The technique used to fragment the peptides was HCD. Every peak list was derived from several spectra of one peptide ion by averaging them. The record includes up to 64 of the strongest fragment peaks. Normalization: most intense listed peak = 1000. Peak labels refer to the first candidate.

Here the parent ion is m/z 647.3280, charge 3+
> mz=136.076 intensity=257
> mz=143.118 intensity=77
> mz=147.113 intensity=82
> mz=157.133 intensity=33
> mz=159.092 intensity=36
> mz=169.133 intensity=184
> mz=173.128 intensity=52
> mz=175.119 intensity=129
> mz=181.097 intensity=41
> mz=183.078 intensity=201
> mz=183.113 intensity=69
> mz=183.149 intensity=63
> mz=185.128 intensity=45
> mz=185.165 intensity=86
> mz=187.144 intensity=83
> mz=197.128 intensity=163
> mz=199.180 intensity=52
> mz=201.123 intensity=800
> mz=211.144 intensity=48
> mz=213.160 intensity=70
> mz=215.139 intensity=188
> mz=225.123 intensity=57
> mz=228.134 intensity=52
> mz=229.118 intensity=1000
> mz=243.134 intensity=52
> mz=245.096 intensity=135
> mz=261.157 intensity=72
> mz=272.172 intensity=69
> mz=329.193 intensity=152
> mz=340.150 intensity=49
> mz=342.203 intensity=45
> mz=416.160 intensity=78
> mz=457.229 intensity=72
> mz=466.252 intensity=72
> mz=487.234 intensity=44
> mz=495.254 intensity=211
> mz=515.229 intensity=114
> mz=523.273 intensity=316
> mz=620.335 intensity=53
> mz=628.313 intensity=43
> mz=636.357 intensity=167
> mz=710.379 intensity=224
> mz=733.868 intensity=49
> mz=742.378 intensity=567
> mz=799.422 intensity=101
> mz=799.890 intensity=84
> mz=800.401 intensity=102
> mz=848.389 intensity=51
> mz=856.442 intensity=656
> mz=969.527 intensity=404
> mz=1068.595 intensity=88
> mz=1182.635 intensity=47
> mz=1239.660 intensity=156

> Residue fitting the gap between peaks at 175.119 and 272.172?
The gap equals 97.053 and corresponds to proline (P), which has a residue mass of 97.053.

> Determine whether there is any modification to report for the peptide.
Yes - oxidation on M6.

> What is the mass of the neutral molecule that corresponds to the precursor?
1938.962 Da = 3 × (m/z − 1.00728).

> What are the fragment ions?
175.119 [y1 +R]; 272.172 [y2 +P]; 329.193 [y3 +G]; 466.252 [y4 +H]; 523.273 [y5 +G]; 636.357 [y6 +I]; 799.422 [y7 +Y]; 856.442 [y8 +G]; 969.527 [y9 +L]; 1068.595 [y10 +V]; 1182.635 [y11 +N]; 1239.660 [y12 +G]; 620.335 [y12^2+]; 742.378 [y14^2+ +PM[+15.9949]]; 799.890 [y15^2+ +D]; 229.118 [b2 +VE]; 342.203 [b3 +I]; 457.229 [b4 +D]; 710.379 [y14-CH4SO^2+]; 733.868 [y14-NH3^2+]; 201.123 [a2]; 185.165 [VL-CO internal]; 213.160 [VL internal]; 215.139 [EI-CO internal]; 225.123 [EI-H2O internal]; 243.134 [EI internal]; 245.096 [PM[+15.9949] internal]; 416.160 [PM[+15.9949]GN internal]; 515.229 [PM[+15.9949]GNV internal]; 628.313 [PM[+15.9949]GNVL internal]; 136.076 [imm(Y)]; 800.401 [y15^2+ M+1]

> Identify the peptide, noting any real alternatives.
VEIDPM[+15.9949]GNVLGYIGHGPR 99%

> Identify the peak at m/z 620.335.
Ion y12^2+ is the peak at m/z 620.335: the last 12 residues (GNVLGYIGHGPR), charge 2+.

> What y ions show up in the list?
y1, y2, y3, y4, y5, y6, y7, y8, y9, y10, y11, y12, y14 and y15.

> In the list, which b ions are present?
b2, b3 and b4.

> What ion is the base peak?
The identity of the m/z 229.118 peak is b2: the first 2 residues (VE), charge 1+.